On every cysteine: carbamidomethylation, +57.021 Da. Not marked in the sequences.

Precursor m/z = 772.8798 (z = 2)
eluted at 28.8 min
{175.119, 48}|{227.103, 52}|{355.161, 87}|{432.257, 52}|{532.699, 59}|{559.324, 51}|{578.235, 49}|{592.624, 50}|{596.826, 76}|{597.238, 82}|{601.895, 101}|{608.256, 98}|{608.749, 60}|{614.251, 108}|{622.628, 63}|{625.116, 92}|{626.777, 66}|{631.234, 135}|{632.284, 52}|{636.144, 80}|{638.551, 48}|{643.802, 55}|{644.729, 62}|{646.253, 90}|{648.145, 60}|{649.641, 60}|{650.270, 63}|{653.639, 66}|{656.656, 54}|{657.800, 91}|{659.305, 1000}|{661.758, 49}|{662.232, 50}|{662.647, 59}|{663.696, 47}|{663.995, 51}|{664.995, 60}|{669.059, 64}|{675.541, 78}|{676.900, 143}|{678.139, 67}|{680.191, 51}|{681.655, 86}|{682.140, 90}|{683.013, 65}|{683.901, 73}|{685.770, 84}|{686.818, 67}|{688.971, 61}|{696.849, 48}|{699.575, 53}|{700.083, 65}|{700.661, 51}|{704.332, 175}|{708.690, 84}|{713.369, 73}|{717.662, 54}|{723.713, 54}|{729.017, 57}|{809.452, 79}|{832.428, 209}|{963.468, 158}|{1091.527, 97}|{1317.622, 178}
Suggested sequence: AGVPEQMQGSQLSGR - 90%
PTMs: none; Calculated monoisotopic mass: 1543.7413 Da; Precursor mass error: +2.4 ppm; Share of listed intensity explained: 14%; Bonds covered: 6 of 14; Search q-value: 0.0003; Protein's organism: Toxoplasma gondii; Neutral mass: 1543.745 Da; Stretches of unproven order: A1-V3, P4-E5, Q8-Q11, L12-G14
Fragment matches:
  175.119 y1
  432.257 y4
  832.428 y8
  963.468 y9
  1091.527 y10
  1317.622 y12
  355.161 internal-PEQ

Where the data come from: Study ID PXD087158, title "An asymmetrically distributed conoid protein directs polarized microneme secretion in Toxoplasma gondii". Species: Toxoplasma gondii ME49. Recorded for this sample: extract: streptavidin enrichment of biotinylated proteins, in-gel tryptic digest. The proteins were cleaved with trypsin.